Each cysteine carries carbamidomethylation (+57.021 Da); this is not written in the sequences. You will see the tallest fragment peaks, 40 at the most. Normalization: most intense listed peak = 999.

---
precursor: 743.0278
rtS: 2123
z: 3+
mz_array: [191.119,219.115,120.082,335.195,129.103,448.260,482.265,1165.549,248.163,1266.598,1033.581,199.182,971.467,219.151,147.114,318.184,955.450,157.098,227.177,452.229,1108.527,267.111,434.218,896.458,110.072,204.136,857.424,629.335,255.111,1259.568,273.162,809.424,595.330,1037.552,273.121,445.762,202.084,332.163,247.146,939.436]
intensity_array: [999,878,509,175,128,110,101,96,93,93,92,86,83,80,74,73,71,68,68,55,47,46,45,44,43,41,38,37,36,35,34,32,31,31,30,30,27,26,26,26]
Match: AFVGGSAGNSLTGHNNNFFSTK
Confidence: 99%
Alternatives: none
Formula: C97H143N29O32 | Precursor error: +7.3 ppm | Intensity explained: 81% | Bonds covered: 12 of 21 | Species: Homo sapiens | Observed mass: 2226.062 Da | Order not fixed by the main ion series: A1-F2, G4-L11
Peak annotations: imm(H) at 110.072; imm(F) at 120.082; y(1)-H2O at 129.103; y(1) at 147.114; VG internal at 157.098; a(2) at 191.119; NS internal at 202.084; b(2) at 219.115; FV-CO internal at 219.151; FV internal at 247.146; y(2) at 248.163; GGSA internal at 273.121; b(3) at 318.184; y(3) at 335.195; y(4) at 482.265; y(5) at 629.335; y(7) at 857.424; y(19)++ at 955.450; y(8) at 971.467; y(9) at 1108.527; y(10) at 1165.549; y(11) at 1266.598

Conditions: The material is from Homo sapiens. Sample conditions: clinical group: histologically normal; time: adult; material: B cells; extract: basic reversed-phase peptide fractionation; method: basic reversed-phase fractionation, LTQ Orbitrap Velos; fraction: 13. Spectra were acquired by HCD fragmentation.